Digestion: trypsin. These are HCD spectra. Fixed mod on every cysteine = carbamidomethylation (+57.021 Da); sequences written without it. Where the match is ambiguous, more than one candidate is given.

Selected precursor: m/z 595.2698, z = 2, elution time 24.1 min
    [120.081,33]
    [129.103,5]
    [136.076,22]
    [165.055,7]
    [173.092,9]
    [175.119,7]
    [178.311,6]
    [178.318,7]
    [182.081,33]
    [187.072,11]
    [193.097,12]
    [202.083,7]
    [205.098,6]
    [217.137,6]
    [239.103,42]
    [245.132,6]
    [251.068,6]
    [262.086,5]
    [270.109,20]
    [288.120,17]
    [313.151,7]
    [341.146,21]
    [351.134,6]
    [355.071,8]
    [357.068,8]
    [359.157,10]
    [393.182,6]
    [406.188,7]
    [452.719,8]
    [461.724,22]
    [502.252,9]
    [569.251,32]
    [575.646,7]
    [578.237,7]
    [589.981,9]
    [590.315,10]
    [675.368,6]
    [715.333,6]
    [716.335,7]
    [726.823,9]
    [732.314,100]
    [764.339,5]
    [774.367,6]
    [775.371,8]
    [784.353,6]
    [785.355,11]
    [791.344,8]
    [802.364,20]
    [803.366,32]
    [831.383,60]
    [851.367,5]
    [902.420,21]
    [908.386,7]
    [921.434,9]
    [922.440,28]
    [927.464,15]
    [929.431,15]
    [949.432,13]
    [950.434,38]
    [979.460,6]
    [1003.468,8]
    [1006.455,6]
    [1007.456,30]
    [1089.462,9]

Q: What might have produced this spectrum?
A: EGTAVYYCAR [99%]

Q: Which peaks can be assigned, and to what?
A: {"136.076": "imm Y", "175.119": "y1", "187.072": "b2", "270.109": "b3-H2O", "288.120": "b3", "341.146": "b4-H2O", "359.157": "b4", "406.188": "y3", "569.251": "y4", "732.314": "y5", "784.353": "b7", "831.383": "y6", "902.420": "y7", "1003.468": "y8"}